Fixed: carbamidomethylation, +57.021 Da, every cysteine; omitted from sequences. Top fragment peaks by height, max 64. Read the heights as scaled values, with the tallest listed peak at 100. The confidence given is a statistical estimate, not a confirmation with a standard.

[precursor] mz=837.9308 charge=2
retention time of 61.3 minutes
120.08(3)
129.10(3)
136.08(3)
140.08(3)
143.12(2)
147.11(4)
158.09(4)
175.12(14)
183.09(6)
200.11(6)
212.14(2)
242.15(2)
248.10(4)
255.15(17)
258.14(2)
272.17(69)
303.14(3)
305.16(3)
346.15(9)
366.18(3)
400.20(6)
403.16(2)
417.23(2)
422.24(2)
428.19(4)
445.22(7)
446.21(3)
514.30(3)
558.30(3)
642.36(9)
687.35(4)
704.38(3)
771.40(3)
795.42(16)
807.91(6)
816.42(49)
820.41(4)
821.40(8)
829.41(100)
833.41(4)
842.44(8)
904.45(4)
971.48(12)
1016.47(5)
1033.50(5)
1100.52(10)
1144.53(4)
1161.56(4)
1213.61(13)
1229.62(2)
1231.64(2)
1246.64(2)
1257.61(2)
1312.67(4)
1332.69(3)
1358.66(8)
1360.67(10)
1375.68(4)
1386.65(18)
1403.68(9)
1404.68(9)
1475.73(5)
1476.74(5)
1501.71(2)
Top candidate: (carb)-RYVLEEAEQLEPR (prob. 90%)
Mods: carbamylation on the N-terminus
Calculated mass: 1673.8373 Da
Error: +5.8 ppm
Explained intensity: 69%
Source protein: Pre-mRNA-splicing factor 38A (PRPF38A, Q8NAV1)
Species: Homo sapiens
Precursor neutral mass: 1673.847 Da
Marked peaks: 136.08: Y immonium | 158.09: y1-NH3 | 175.12: y1 | 200.11: b1 | 242.15: int(QL) | 255.15: y2-NH3 | 272.17: y2 | 346.15: b2-NH3 | 445.22: b3-NH3 | 514.30: y4 | 558.30: b4-NH3 | 642.36: y5 | 687.35: b5-NH3 | 704.38: b5 | 771.40: y6 | 829.41: prec-NH3 2+ | 833.41: b6 | 842.44: y7 | 904.45: b7 | 971.48: y8 | 1016.47: b8-NH3 | 1033.50: b8 | 1100.52: y9 | 1144.53: b9-NH3 | 1161.56: b9 | 1213.61: y10 | 1257.61: b10-NH3 | 1312.67: y11 | 1375.68: a11 | 1386.65: b11-NH3 | 1403.68: b11 | 1404.68: b11 M+1 | 1475.73: y12 | 1476.74: y12 M+1

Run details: The sample was taken from Homo sapiens. Experimental condition: clinical group: histologically normal; time: adult; material: CD4+ T cells; extract: basic reversed-phase peptide fractionation; method: basic reversed-phase fractionation, LTQ Orbitrap Elite; fraction: 20. Proteolytic enzyme: trypsin. Precursor fragmentation: HCD.